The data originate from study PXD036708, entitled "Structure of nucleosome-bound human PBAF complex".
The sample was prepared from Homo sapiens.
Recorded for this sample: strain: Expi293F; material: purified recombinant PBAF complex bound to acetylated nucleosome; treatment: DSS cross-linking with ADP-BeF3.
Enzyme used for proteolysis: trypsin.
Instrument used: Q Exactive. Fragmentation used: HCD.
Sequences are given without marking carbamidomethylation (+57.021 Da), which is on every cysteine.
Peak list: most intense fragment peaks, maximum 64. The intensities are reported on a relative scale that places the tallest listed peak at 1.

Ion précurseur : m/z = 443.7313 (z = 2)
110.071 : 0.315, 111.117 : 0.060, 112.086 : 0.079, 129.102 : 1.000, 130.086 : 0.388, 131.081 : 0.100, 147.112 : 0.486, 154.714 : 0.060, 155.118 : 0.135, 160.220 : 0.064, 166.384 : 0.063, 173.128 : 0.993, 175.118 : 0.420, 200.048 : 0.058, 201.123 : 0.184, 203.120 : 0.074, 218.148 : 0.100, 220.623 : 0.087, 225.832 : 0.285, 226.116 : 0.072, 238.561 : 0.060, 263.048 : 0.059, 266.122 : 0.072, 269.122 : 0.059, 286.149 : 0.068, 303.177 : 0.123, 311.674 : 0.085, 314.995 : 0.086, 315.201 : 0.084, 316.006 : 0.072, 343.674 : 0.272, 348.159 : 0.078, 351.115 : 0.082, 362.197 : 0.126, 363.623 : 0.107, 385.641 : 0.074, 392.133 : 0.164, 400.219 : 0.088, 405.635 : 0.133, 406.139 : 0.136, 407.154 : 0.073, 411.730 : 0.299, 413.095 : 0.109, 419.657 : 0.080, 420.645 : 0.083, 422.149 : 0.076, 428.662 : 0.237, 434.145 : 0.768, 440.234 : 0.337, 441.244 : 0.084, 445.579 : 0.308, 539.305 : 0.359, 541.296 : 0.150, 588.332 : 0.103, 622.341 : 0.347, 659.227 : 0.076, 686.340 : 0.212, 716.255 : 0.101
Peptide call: SLM(ox)VHQR - 99%
Mods: oxidation on M3 | Molecular formula: C36H63N13O11S | Precursor mass error: -1.2 ppm | Share of listed intensity explained: 39% | Bonds covered: 6 of 6 | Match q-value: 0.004 | Peptide ends: one end was not made by the enzyme | Order not shown by the fragments: none
Interpreted peaks:
  110.071 imm H
  112.086 imm R-NH3
  173.128 a2
  175.118 y1
  201.123 b2
  286.149 y2-NH3
  303.177 y2
  311.674 y5-CH4SO^2
  343.674 y5^2
  348.159 b3
  400.219 y6^2
  411.730 p-CH4SO^2
  440.234 y3
  539.305 y4
  622.341 y5-CH4SO
  686.340 y5